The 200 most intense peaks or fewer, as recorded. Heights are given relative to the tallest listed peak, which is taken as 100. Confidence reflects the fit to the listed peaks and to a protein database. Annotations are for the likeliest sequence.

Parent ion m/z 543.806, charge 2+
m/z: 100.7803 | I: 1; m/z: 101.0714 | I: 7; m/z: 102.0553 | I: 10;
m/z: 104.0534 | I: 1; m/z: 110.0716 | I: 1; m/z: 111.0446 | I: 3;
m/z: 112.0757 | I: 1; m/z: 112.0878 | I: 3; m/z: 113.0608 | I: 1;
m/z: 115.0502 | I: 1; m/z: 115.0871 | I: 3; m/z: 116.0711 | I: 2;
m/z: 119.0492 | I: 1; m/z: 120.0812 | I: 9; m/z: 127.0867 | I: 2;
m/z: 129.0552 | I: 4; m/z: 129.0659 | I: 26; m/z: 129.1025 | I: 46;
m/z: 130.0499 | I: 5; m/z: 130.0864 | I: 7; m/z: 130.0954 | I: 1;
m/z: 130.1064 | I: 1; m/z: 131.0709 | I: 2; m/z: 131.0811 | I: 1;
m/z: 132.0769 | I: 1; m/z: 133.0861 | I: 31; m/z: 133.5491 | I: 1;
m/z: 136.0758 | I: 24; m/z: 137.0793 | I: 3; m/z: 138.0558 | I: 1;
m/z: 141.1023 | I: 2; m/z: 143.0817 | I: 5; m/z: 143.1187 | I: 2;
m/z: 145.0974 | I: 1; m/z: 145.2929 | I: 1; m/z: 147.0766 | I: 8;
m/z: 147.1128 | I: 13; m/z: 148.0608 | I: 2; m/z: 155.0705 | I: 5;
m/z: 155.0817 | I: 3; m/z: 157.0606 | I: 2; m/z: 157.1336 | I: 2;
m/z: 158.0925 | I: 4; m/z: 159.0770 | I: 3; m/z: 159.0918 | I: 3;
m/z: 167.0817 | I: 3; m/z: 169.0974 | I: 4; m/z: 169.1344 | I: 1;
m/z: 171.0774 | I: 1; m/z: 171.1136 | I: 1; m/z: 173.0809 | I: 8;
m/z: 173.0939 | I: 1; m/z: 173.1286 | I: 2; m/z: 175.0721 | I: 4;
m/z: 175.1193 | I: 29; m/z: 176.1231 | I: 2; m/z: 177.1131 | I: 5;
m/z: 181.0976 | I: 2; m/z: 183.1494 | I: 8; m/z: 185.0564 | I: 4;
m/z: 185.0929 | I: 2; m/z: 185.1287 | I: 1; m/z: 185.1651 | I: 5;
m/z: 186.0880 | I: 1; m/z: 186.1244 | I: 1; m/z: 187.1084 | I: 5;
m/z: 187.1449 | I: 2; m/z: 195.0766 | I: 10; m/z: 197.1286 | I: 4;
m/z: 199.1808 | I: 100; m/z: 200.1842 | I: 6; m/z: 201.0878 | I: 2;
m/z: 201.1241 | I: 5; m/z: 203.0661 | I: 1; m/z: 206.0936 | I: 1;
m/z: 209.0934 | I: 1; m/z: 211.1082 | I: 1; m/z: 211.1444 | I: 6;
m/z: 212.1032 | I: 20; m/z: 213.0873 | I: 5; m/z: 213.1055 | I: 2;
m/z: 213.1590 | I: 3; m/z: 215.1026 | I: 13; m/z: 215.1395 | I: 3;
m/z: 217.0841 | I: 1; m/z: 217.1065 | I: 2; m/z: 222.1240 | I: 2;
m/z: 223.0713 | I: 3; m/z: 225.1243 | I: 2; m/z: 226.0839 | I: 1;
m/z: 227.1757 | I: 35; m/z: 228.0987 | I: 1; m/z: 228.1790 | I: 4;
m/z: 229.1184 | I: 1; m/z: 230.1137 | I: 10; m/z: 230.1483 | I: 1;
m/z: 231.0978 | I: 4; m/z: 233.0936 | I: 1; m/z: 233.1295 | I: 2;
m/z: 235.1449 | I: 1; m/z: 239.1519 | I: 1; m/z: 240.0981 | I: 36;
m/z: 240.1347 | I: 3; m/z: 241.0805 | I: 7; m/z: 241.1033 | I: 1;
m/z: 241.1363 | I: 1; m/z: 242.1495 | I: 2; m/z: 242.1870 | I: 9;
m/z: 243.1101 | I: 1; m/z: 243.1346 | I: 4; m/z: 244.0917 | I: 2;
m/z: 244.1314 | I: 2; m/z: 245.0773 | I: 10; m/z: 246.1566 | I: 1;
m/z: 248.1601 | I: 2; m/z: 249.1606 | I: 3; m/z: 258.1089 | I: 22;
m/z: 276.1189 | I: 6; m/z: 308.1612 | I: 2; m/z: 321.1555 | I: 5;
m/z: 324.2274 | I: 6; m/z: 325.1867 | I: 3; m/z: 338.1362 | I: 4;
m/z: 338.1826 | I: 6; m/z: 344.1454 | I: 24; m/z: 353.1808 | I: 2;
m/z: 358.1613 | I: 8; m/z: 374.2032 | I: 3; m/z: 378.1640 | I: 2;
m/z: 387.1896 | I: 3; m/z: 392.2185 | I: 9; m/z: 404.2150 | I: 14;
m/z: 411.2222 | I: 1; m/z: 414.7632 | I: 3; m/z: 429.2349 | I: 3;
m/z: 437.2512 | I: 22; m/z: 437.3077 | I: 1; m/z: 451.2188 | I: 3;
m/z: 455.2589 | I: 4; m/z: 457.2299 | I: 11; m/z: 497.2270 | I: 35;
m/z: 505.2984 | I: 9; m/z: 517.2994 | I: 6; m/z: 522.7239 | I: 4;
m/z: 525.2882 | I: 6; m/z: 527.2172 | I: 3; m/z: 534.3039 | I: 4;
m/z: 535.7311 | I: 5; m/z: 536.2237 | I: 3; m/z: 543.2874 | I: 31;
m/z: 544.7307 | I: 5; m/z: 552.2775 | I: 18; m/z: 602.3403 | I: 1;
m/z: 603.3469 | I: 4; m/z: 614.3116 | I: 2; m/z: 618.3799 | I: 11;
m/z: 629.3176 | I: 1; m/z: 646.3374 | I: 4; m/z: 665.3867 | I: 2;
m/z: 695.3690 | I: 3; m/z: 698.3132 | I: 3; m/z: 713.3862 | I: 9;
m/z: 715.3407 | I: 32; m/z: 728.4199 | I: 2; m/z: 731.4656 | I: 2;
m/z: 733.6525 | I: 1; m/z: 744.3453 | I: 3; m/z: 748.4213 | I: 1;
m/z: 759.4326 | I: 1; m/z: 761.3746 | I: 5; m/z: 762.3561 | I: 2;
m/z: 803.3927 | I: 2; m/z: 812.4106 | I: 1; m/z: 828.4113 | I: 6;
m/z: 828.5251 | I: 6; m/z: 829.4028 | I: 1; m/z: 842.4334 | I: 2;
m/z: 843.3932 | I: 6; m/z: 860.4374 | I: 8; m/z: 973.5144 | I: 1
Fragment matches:
ion	m/z
y1 +E	148.0608
y2 +Q	276.1189
y3 +K	404.2150
y4 +L	517.2994
y5 +E	646.3374
y6 +D	761.3746
y7 +V	860.4374
y8 +I	973.5144
b2 +II	227.1757
y1-18	130.0499
y2-18	258.1089
y3-17	387.1896
y5-17	629.3176
y6-17	744.3453
y7-18	842.4334
b6-18	665.3867
a2	199.1808
int. VDE	344.1454
int. DEL	358.1613
int. IVDE	457.2299
Q immonium	101.0714
E immonium	102.0553
a2 M+1	200.1842
b2 M+1	228.1790
Peptide matches: {"IIVDELKQE": "probable, 90%"}
Calculated monoisotopic mass: 1085.5968 Da; Explained intensity: 26%; Protein: Small ribosomal subunit protein RACK1 (RACK1, P63244); Position in protein: 265-273; Measured neutral mass: 1085.597 Da; Termini: one end was not made by the enzyme

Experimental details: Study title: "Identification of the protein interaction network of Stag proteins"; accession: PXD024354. Sample origin: Homo sapiens. Sample conditions: strain: HCT116 RAD21-mAID-mClover OsTIR1; material: chromatin-bound protein immunoprecipitate. The proteins underwent trypsin digestion. Spectrometer: Q Exactive. Note that fragments of known charge are reported as if singly charged.